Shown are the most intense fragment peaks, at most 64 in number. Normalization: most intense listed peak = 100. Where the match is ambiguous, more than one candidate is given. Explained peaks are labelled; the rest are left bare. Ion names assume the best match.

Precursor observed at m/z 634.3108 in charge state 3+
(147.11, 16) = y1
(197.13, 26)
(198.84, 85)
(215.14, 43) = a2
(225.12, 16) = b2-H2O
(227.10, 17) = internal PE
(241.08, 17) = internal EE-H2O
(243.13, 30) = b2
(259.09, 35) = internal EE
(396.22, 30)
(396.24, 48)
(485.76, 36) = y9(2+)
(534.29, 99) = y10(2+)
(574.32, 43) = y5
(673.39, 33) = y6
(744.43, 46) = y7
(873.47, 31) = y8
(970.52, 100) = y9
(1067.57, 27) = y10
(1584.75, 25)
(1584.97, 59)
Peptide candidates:
1. ELEEFDAPPEAVEANLK, probability 99%
Modified residues: none
Precursor mass error: +0.2 ppm
Intensity explained: 68%
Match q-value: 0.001
Measured neutral mass: 1899.911 Da

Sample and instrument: Organism(s): Rattus norvegicus. Sample details: method: nanoLC-MS/MS, data-dependent acquisition, label-free. The sample was digested using trypsin.